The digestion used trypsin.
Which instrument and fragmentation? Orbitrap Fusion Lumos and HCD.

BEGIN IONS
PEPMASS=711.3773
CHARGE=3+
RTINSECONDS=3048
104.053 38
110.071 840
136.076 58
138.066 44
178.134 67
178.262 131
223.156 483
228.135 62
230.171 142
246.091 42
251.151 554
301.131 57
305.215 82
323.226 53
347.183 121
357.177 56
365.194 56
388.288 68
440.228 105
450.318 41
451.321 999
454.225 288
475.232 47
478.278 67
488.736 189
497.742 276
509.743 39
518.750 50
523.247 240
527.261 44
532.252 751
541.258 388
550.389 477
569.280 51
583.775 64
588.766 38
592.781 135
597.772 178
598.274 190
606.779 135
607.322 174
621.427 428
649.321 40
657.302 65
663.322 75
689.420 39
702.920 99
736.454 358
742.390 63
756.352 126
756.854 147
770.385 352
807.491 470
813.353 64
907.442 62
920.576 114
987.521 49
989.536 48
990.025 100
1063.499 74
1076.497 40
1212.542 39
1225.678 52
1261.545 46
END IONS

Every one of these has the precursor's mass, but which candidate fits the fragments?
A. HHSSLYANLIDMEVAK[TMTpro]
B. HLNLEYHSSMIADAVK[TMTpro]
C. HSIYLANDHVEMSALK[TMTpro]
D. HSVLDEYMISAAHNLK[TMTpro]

B. b and y ions matched to peaks: 4 for A, 20 for B, 1 for C and 1 for D.

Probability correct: 0.99
Annotation: 104.053 is imm. M | 110.071 is imm. H | 136.076 is imm. Y | 223.156 is a2 | 228.135 is internal LN | 251.151 is b2 | 301.131 is internal YH | 305.215 is intact tag | 347.183 is b3-18 | 357.177 is internal NLE | 365.194 is b3 | 451.321 is y1 | 454.225 is b7^2 | 478.278 is b4 | 488.736 is b8-18^2 | 497.742 is b8^2 | 532.252 is b9-18^2 | 541.258 is b9^2 | 550.389 is y2 | 597.772 is b10-18^2 | 598.274 is b10-18^2 M+1 | 606.779 is b10^2 | 607.322 is b5 | 621.427 is y3 | 663.322 is b11^2 | 736.454 is y4 | 742.390 is a6 | 756.352 is b13^2 | 756.854 is b13^2 M+1 | 770.385 is b6 | 807.491 is y5 | 907.442 is b7 | 920.576 is y6 | 1063.499 is b9-18 | 1212.542 is b10 | 1225.678 is y9